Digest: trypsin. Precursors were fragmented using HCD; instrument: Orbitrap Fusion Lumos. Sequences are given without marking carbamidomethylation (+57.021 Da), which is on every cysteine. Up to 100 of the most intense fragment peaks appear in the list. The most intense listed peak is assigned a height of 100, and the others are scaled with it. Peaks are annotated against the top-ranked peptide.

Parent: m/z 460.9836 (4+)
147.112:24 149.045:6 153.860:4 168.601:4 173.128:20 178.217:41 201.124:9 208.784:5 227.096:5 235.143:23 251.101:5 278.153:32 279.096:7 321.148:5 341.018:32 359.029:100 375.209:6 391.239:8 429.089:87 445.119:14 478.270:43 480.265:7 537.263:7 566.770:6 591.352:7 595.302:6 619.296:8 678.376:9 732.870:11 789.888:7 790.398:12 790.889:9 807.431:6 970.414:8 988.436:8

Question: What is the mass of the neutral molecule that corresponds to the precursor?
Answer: 1839.905 Da [(m/z − 1.00728) × 4].

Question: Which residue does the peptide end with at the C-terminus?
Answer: Lysine, i.e. K.

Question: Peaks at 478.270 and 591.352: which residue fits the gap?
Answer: That is a gap of 113.082, so it matches leucine or isoleucine (L/I) (residue mass 113.084).

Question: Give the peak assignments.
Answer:
m/z 147.112: y1
m/z 235.143: a2
m/z 278.153: y2
m/z 391.239: y3
m/z 478.270: y4
m/z 591.352: y5
m/z 678.376: y6
m/z 789.888: y12^2+
m/z 790.398: y7-NH3
m/z 807.431: y7

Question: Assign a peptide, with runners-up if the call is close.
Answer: VYDERK[GG]EESISLMK (near certain, 99%)

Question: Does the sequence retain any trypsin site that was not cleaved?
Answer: 1, on the C-terminal side of R5.